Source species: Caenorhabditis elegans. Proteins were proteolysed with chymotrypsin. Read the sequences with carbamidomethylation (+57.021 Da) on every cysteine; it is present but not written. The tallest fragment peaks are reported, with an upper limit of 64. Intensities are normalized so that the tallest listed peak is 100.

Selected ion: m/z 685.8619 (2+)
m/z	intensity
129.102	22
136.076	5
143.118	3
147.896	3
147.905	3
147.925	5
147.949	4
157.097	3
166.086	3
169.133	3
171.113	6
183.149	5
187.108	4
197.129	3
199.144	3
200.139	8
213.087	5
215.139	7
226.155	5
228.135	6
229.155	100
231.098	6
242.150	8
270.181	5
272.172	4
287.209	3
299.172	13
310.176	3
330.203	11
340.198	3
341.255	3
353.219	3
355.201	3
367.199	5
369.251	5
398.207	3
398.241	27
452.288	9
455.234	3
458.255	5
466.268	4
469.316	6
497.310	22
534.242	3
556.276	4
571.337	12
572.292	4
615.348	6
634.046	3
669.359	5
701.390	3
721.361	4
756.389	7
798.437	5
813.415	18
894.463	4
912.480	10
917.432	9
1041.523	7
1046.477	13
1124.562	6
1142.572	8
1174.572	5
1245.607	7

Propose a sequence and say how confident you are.
NPKSELSGVETPL 99%

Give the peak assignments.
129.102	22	unassigned
136.076	5	unassigned
143.118	3	unassigned
147.896	3	unassigned
147.905	3	unassigned
147.925	5	unassigned
147.949	4	unassigned
157.097	3	unassigned
166.086	3	unassigned
169.133	3	unassigned
171.113	6	unassigned
183.149	5	unassigned
187.108	4	unassigned
197.129	3	unassigned
199.144	3	unassigned
200.139	8	unassigned
213.087	5	unassigned
215.139	7	unassigned
226.155	5	unassigned
228.135	6	unassigned
229.155	100	y2
231.098	6	unassigned
242.150	8	unassigned
270.181	5	unassigned
272.172	4	unassigned
287.209	3	unassigned
299.172	13	unassigned
310.176	3	unassigned
330.203	11	y3
340.198	3	b3
341.255	3	unassigned
353.219	3	unassigned
355.201	3	unassigned
367.199	5	unassigned
369.251	5	unassigned
398.207	3	b8-H2O 2+
398.241	27	unassigned
452.288	9	unassigned
455.234	3	unassigned
458.255	5	unassigned
466.268	4	unassigned
469.316	6	unassigned
497.310	22	unassigned
534.242	3	unassigned
556.276	4	b5
571.337	12	unassigned
572.292	4	unassigned
615.348	6	unassigned
634.046	3	unassigned
669.359	5	b6
701.390	3	unassigned
721.361	4	unassigned
756.389	7	b7
798.437	5	unassigned
813.415	18	b8
894.463	4	b9-H2O
912.480	10	b9
917.432	9	unassigned
1041.523	7	b10
1046.477	13	unassigned
1124.562	6	b11-H2O
1142.572	8	b11
1174.572	5	unassigned
1245.607	7	unassigned

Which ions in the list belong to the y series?
y2 and y3.

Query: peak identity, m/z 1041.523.
For m/z 1041.523, the assignment is b10: the first 10 residues (NPKSELSGVE), charge 1+.